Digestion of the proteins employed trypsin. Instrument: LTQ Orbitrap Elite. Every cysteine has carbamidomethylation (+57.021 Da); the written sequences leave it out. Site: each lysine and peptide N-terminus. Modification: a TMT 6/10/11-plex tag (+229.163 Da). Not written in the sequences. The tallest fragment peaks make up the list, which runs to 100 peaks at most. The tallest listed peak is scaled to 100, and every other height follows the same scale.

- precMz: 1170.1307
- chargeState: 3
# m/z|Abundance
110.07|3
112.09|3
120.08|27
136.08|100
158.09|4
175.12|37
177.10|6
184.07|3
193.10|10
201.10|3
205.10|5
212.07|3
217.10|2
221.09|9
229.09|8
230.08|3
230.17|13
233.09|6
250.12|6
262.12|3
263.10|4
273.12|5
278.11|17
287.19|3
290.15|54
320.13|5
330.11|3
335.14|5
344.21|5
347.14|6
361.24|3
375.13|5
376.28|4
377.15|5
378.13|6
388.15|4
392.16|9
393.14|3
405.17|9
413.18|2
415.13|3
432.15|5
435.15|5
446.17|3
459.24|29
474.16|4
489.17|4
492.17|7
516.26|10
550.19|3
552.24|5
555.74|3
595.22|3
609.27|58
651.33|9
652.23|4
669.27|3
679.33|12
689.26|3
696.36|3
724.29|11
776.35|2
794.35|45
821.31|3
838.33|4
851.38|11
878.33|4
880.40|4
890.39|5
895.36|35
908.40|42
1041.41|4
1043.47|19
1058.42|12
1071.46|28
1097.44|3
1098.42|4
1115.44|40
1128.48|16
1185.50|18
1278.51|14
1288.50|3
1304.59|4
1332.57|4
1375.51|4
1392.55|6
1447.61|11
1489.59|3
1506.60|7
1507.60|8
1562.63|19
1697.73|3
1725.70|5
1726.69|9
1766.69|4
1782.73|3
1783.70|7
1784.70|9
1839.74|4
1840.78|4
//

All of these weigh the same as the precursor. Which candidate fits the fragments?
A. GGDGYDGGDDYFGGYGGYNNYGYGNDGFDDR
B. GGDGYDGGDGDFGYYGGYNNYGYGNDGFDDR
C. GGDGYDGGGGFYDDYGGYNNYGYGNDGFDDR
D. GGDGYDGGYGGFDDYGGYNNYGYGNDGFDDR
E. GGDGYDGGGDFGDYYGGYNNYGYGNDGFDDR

D, peptide GGDGYDGGYGGFDDYGGYNNYGYGNDGFDDR. In terms of matched b and y ions, the counts are 27 for A, 27 for B, 29 for C, 32 for D and 27 for E.

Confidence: near certain
What each peak is: 112.09: imm(R-NH3) | 120.08: imm(F) | 136.08: imm(Y) | 158.09: y1-NH3 | 175.12: y1 | 177.10: int(GF-CO) | 193.10: int(GY-CO) | 201.10: int(NN-CO) | 205.10: int(GF) | 221.09: int(GY) | 229.09: int(NN) | 230.08: int(ND) | 230.17: tag ion | 250.12: int(YN-CO) | 262.12: int(GGF) | 263.10: int(FD) | 273.12: y2-NH3 | 278.11: int(YN) | 287.19: b1 | 290.15: y2 | 320.13: int(GFD) | 335.14: int(GYN) | 344.21: b2 | 377.15: int(GGFD) | 378.13: int(FDD) | 388.15: y3-NH3 | 392.16: int(YNN) | 393.14: int(GDGY) | 405.17: y3 | 435.15: int(GFDD) | 459.24: b3 | 516.26: b4 | 552.24: y4 | 609.27: y5 | 651.33: a5 | 679.33: b5 | 724.29: y6 | 776.35: b6-H2O | 794.35: b6 | 821.31: y7-NH3 | 838.33: y7 | 851.38: b7 | 878.33: y8-NH3 | 880.40: a8 | 890.39: b8-H2O | 895.36: y8 | 908.40: b8 | 1043.47: a9 | 1058.42: y9 | 1071.46: b9 | 1097.44: y10-H2O | 1098.42: y10-NH3 | 1115.44: y10 | 1128.48: b10 | 1185.50: b11 | 1278.51: y11 | 1304.59: a12 | 1332.57: b12 | 1375.51: y12-NH3 | 1392.55: y12 | 1447.61: b13 | 1506.60: y13 | 1507.60: y13 isotope | 1562.63: b14 | 1725.70: b15 | 1726.69: y15 | 1766.69: y16-NH3 | 1782.73: b16 | 1783.70: y16 | 1784.70: y16 isotope | 1839.74: b17